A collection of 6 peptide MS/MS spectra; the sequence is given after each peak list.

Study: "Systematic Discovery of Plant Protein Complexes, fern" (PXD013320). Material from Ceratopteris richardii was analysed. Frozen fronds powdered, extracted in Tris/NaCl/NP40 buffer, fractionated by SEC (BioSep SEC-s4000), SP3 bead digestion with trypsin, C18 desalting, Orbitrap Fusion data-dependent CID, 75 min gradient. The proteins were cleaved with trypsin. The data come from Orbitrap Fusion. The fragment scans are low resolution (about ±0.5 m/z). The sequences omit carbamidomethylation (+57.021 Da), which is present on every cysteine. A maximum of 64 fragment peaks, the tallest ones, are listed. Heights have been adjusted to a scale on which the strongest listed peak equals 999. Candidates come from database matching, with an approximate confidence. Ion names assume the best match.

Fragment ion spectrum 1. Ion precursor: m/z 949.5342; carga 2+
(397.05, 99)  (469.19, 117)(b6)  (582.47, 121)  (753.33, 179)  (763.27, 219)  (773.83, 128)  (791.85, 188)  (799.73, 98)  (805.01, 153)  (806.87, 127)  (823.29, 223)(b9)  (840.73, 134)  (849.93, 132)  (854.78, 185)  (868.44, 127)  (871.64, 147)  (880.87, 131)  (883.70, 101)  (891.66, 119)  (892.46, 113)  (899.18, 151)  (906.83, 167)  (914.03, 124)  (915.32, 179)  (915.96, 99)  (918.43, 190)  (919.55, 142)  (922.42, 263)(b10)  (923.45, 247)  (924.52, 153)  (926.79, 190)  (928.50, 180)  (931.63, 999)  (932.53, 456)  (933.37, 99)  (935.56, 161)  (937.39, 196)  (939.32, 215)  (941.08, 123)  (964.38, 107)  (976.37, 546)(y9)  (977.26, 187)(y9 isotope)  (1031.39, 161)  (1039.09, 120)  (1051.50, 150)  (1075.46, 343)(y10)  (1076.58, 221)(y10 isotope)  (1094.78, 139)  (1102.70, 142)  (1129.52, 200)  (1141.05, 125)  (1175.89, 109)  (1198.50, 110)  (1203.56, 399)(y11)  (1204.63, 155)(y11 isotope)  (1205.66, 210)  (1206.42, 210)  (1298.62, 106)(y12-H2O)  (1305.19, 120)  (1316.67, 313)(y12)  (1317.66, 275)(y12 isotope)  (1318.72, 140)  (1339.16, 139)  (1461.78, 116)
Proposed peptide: LAGGVAIIQVGAQTETELK - 0.90
Modifications: none
From protein: Uncharacterized protein (KP509_21G040000, A0A8T2SCQ5)
Neutral mass: 1897.054 Da
Order not shown by the fragments: L1-A6, G11-K19

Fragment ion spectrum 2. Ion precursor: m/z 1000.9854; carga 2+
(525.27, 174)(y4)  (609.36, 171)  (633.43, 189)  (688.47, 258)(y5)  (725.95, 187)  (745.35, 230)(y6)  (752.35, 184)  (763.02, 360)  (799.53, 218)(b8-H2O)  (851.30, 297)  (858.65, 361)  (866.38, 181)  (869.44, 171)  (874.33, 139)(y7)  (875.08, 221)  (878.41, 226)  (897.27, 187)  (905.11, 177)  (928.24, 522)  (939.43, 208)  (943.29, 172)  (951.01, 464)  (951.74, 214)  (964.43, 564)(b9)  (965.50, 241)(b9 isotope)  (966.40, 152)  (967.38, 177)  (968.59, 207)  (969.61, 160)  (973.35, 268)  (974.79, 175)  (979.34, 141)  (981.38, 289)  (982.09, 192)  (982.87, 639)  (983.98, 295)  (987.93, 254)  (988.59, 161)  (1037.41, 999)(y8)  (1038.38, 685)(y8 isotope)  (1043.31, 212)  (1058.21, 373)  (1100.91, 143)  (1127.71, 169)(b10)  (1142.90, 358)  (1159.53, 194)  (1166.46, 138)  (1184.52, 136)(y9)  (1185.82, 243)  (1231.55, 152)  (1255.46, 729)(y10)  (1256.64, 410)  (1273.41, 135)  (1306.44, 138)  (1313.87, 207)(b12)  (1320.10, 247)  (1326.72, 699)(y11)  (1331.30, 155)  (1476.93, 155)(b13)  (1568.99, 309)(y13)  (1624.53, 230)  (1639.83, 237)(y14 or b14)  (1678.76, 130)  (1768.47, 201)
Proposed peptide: LFTAEIAAFYEGYYQSK - 0.99
Modifications: none
From protein: monodehydroascorbate reductase (NADH) (KP509_33G027500, A0A8T2QPE0)
Neutral mass: 1999.956 Da
Order not shown by the fragments: L1-A4, E5-I6, Y14-K17

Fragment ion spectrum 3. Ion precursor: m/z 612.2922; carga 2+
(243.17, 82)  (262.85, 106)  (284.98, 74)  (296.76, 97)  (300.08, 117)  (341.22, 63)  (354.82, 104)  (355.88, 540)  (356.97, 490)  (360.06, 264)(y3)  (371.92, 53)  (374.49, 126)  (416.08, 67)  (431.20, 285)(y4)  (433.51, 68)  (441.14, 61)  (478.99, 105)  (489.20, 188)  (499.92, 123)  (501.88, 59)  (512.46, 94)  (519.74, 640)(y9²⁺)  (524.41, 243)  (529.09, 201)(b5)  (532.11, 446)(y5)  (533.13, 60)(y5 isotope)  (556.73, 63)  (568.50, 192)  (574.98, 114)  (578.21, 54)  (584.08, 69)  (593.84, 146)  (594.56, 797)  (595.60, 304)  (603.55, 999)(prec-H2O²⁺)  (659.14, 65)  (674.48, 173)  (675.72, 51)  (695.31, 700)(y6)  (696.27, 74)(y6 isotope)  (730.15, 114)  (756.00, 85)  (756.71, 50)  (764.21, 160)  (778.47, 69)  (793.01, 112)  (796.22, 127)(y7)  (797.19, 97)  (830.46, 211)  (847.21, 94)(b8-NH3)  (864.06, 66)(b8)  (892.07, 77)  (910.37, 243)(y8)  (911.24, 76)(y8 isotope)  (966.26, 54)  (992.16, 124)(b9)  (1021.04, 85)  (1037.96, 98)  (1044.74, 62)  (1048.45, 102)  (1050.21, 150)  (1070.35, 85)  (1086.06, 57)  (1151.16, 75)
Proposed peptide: GQQNTYTAQGR - 0.99
Modifications: none
Neutral mass: 1222.570 Da
Order not shown by the fragments: G1-Q2, G10-R11

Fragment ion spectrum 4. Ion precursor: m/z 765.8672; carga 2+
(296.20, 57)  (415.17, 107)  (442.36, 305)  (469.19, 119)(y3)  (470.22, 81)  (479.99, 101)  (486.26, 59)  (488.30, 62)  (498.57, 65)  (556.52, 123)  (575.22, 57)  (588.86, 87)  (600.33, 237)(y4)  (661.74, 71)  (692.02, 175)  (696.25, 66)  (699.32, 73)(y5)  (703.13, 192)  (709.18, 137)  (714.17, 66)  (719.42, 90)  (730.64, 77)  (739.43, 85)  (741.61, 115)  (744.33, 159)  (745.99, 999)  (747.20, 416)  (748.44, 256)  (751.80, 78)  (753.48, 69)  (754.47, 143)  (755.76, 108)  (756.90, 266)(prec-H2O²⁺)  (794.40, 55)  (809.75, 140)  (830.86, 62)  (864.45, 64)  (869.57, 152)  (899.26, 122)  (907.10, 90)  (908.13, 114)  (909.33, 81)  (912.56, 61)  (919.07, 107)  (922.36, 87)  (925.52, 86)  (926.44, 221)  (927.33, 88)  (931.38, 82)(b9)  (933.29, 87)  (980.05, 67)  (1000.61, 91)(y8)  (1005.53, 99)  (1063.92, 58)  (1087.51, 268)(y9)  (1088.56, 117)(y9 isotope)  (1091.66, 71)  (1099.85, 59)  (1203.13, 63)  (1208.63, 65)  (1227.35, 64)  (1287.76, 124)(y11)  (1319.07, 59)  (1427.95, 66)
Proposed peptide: DQSISDSVVMFFR - 0.90
Modifications: none
From protein: Ubiquitin thioesterase (KP509_39G058900, A0A8T2Q1W9)
Neutral mass: 1529.720 Da
Order not shown by the fragments: D1-Q2, S3-I4, D6-V8, F11-R13

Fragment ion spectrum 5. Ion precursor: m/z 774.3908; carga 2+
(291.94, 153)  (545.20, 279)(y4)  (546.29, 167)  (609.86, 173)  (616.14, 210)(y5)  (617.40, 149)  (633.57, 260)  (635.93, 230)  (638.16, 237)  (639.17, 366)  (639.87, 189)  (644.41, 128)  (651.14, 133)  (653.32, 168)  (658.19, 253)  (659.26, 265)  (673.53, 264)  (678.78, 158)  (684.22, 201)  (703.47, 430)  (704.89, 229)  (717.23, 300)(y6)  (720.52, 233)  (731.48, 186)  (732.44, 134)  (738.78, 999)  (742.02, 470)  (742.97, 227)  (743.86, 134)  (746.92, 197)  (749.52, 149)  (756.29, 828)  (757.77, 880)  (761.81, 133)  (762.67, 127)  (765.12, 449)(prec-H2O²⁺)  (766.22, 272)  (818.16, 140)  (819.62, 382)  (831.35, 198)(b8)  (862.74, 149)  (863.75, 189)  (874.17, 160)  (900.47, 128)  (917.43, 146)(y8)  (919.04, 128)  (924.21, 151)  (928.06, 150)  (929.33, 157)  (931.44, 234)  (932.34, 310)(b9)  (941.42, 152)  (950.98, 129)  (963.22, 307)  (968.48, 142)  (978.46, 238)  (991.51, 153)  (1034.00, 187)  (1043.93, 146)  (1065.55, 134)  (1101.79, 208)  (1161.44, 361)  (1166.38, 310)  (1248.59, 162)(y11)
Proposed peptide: SLVMEAEATAELQR - 0.90
Modifications: none
From protein: Alanine--tRNA ligase (KP509_17G026800, A0A8T2SWV6)
Neutral mass: 1546.767 Da
Order not shown by the fragments: S1-V3, M4-A6, E7-A8, E11-R14

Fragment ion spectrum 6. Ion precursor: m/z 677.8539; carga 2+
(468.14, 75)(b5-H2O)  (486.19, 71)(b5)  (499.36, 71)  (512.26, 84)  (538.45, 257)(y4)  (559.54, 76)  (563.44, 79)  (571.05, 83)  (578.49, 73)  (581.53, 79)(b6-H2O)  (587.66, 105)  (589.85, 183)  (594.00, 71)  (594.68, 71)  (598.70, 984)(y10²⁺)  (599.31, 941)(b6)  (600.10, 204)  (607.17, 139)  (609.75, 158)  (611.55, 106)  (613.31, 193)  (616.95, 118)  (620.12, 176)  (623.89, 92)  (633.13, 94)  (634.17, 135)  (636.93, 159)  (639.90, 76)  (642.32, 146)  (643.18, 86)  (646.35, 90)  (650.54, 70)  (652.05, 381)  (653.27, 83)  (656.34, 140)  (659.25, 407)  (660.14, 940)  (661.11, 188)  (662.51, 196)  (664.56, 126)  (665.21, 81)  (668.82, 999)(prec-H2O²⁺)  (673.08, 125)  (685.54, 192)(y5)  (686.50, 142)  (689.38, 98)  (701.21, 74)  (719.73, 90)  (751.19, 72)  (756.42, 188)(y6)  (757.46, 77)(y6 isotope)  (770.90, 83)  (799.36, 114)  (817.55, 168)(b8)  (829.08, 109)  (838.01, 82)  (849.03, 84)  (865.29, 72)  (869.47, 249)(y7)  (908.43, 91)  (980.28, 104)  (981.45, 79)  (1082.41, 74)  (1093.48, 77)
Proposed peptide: ASPTEIAFYTVR - 0.99
Modifications: none
From protein: Fructose-bisphosphate aldolase (KP509_28G014000, A0A8T2R9S8)
Neutral mass: 1353.693 Da
Order not shown by the fragments: A1-S2, P3-E5, Y9-R12